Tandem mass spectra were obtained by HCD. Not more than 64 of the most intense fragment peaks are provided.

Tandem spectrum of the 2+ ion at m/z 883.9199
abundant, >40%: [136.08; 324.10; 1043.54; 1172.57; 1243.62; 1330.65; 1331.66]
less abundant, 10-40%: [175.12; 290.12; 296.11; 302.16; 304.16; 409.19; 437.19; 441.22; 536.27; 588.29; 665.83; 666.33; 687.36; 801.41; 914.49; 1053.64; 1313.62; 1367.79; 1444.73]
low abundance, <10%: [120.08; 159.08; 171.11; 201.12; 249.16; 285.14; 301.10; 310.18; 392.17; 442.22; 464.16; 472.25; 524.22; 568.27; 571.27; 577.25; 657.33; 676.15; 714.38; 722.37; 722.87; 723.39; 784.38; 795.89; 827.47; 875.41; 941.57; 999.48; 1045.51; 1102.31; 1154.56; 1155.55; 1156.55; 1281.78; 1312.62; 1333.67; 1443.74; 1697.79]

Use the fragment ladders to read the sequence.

The precursor has m/z 883.9199 and charge 2+, which gives a neutral mass of 1765.825 Da.

The y ions, taken from the C-terminus, build up from water plus a proton (19.018):
y1 175.12: +156.10 = R
y2 304.16: +129.04 = E
y3 441.22: +137.06 = H
y4 588.29: +147.07 = F
y5 687.36: +99.07 = V
y6 801.41: +114.05 = N
y7 914.49: +113.08 = L/I
y8 1043.54: +129.05 = E
y9 1172.57: +129.03 = E
y10 1243.62: +71.05 = A
y11 1330.65: +87.03 = S
y12 1443.74: +113.09 = L/I
The gap from the last y ion to the whole peptide (MH+) is 323.09, which corresponds to a gap that fits C(+57.02) + Y (order open)

From the N-terminus, the b series, with one proton (1.007) as its origin:
b2 324.10: +323.09 = a gap that fits C(+57.02) + Y (order open)
b3 437.19: +113.09 = L/I
b4 524.22: +87.03 = S

Partial sequence: <323.09>LSAEELNVFHER. Read L as L or I.

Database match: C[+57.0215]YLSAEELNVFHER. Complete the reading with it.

323.09 Da is C[+57.0215]Y, whose residues add up to 323.094.
Total: 1765.809 Da calculated, 1765.825 Da from the precursor.

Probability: 99%
Fragment annotation: 120.08: F immonium | 136.08: Y immonium | 159.08: internal SA | 175.12: y1 | 201.12: internal LS | 285.14: internal FH | 296.11: a2 | 304.16: y2 | 324.10: b2 | 409.19: a3 | 437.19: b3 | 441.22: y3 | 524.22: b4 | 571.27: y4-NH3 | 577.25: b5-H2O | 588.29: y4 | 665.83: y11^2 | 666.33: y11^2+i | 687.36: y5 | 722.37: y12^2 | 722.87: y12^2+i | 784.38: y6-NH3 | 801.41: y6 | 875.41: prec-NH3^2 | 914.49: y7 | 1043.54: y8 | 1154.56: y9-H2O | 1155.55: y9-NH3 | 1156.55: y9-NH3+i | 1172.57: y9 | 1243.62: y10 | 1312.62: y11-H2O | 1313.62: y11-NH3 | 1330.65: y11 | 1331.66: y11+i | 1443.74: y12